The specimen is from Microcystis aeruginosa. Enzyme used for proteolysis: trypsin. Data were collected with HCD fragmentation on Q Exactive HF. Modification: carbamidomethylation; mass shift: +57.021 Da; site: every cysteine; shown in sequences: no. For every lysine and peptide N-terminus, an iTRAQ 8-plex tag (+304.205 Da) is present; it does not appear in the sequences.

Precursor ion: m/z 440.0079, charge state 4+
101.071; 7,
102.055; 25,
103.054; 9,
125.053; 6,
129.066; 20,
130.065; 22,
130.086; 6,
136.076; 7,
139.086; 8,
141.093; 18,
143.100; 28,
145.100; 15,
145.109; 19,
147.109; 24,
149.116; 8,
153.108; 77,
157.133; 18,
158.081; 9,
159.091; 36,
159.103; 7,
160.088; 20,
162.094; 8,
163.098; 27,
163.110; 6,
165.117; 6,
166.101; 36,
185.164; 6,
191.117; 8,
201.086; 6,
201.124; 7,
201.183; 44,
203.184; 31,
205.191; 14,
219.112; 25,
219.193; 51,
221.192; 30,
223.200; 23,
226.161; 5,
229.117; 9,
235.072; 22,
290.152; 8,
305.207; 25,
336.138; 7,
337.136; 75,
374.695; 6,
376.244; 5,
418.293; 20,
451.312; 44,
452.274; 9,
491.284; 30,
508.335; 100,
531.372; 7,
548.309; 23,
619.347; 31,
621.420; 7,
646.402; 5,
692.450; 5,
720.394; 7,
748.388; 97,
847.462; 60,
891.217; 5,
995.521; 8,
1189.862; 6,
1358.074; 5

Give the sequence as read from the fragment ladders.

Charge 4+ and m/z 440.0079 put the neutral mass of the precursor at 1756.002 Da.

Reading from the C-terminal end, the y series starts at water plus a proton (19.018):
y1 451.312: +432.294 = K(+304.21)
y2 508.335: +57.023 = G
y3 621.420: +113.085 = L/I
y4 692.450: +71.030 = A
MH+ - last y ion: 1064.56 = a gap that this step does not resolve

Reading the b ions from the N-terminus, with a proton (1.007) as the start:
b1 491.284: +490.277 = W with the terminal +304.21
b2 548.309: +57.025 = G
b3 619.347: +71.038 = A
b4 748.388: +129.041 = E
b5 847.462: +99.074 = V

Between the cleavages of b 847.462 and y 692.450, by the precursor mass: 218.11 = maybe A + F; order not shown

These singly charged ions give only part of the sequence: WGAEV[gap 218.11]ALGK. L is written for L/I.

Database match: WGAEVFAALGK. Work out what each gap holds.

218.11 Da is FA, whose residues add up to 218.106.
Its calculated mass is 1756.013 Da, and the precursor gives 1756.002.

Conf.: 0.99
Peaks accounted for: 102.055 [imm(E)], 159.091 [imm(W)], 226.161 [y1²⁺], 451.312 [y1], 491.284 [b1], 508.335 [y2], 548.309 [b2], 619.347 [b3], 621.420 [y3], 692.450 [y4], 720.394 [a4], 748.388 [b4], 847.462 [b5]